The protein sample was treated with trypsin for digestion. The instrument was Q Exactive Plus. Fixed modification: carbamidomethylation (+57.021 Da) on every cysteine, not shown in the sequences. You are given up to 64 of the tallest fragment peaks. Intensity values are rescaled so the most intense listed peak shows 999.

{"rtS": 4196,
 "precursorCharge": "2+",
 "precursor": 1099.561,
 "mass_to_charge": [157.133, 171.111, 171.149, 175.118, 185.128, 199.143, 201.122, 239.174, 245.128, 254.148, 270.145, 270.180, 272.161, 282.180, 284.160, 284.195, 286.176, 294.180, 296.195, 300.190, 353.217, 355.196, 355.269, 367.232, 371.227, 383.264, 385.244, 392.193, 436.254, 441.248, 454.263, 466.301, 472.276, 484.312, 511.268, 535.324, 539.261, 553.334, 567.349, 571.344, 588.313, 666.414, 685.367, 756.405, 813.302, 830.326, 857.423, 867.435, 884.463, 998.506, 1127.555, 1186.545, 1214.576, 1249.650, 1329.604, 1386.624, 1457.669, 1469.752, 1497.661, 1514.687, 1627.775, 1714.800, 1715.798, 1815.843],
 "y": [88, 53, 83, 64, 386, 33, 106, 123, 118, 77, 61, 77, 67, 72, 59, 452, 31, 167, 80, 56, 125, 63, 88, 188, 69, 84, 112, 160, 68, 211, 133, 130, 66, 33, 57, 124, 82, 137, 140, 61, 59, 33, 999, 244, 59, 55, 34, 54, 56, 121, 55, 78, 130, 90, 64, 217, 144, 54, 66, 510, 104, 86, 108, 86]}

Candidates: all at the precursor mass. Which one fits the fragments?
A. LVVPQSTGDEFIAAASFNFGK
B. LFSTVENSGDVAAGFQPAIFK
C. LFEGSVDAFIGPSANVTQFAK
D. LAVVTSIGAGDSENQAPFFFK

D = LAVVTSIGAGDSENQAPFFFK. Count of matched b and y ions: 0 for A, 1 for B, 0 for C and 21 for D.

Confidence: secure
Assigned peaks: 294.18 is y2, 441.25 is y3, 588.31 is y4, 685.37 is y5, 756.41 is y6, 884.46 is y7, 998.51 is y8, 1127.56 is y9, 1214.58 is y10, 1329.60 is y11, 1386.62 is y12, 1457.67 is y13, 1514.69 is y14, 1627.78 is y15, 1714.80 is y16, 1815.84 is y17, 185.13 is b2, 284.20 is b3, 383.26 is b4, 484.31 is b5, 571.34 is b6, 867.44 is y7-NH3, 1497.66 is y14-NH3, 466.30 is b5-H2O, 553.33 is b6-H2O, 666.41 is b7-H2O, 157.13 is a2, 355.27 is a4, 171.11 is internal AV, 171.15 is internal VV-CO, 199.14 is internal VV, 201.12 is internal VT, 245.13 is internal PF, 270.18 is internal AVV, 282.18 is internal VVT-H2O, 300.19 is internal VVT, 371.23 is internal AVVT, 392.19 is internal PFF, 539.26 is internal PFFF, 1715.80 is y16+i